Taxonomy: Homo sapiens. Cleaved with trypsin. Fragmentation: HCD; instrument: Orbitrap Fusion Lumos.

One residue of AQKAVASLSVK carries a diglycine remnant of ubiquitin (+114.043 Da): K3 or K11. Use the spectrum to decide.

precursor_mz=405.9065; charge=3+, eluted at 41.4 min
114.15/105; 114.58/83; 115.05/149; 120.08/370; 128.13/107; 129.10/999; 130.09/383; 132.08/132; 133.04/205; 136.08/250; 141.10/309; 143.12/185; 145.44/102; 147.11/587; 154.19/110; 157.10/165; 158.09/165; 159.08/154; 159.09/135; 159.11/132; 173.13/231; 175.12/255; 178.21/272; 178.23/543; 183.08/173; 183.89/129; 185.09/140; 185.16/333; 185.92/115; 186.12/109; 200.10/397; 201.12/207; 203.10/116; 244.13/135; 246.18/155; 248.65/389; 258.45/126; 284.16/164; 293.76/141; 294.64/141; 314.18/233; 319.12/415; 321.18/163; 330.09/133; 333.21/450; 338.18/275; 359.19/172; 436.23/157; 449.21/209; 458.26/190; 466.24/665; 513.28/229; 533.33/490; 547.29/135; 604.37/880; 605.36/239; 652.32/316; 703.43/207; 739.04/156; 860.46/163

site: K3 | peptide: AQK[GG]AVASLSVK. Supporting ion data: y1 at 147.11, y5 at 533.33 and y6 at 604.37. Fit: K3, not K11.

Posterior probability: 0.99
Annotated peaks: 147.11 [y1], 246.18 [y2], 333.21 [y3], 533.33 [y5], 604.37 [y6], 703.43 [y7], 200.10 [b2], 513.28 [b4], 129.10 [y1-H2O], 130.09 [y1-NH3], 183.08 [b2-NH3], 359.19 [internal-ASLS]